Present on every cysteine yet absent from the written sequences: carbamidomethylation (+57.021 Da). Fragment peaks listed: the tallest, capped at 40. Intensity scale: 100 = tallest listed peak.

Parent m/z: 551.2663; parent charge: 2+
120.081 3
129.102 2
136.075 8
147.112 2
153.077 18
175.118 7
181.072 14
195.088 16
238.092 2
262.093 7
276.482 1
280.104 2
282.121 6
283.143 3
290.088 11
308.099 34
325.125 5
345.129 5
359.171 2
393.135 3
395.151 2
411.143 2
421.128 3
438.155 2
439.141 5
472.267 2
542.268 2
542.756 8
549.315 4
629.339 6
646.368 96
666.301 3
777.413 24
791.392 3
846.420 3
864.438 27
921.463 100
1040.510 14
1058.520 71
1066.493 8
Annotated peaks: 120.08 (Imm-F) | 153.08 (a1) | 175.12 (y1) | 181.07 (b1) | 238.09 (b2) | 325.13 (b3) | 359.17 (internal PFN) | 438.16 (b4-H2O) | 542.27 (prec-H2O^2) | 542.76 (prec-NH3^2) | 549.32 (y4) | 629.34 (y5-NH3) | 646.37 (y5) | 777.41 (y6) | 864.44 (y7) | 921.46 (y8)
Possible identities:
1. (carb)-HGSMPFNLR | high
Modified residues: carbamylation on the N-terminus
Formula: C47H72N16O13S
Precursor mass error: -0.5 ppm
Intensity explained: 60%
Backbone bonds with an ion: 6 of 8
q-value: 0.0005
Neutral mass: 1100.518 Da

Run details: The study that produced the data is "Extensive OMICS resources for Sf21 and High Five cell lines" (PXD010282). Species in the dataset: Spodoptera frugiperda and Trichoplusia ni. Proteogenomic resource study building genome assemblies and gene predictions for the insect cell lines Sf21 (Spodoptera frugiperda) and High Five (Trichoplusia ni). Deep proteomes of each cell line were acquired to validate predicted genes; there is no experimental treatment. Protein cleavage by trypsin. Note that fragments of known charge are reported as if singly charged.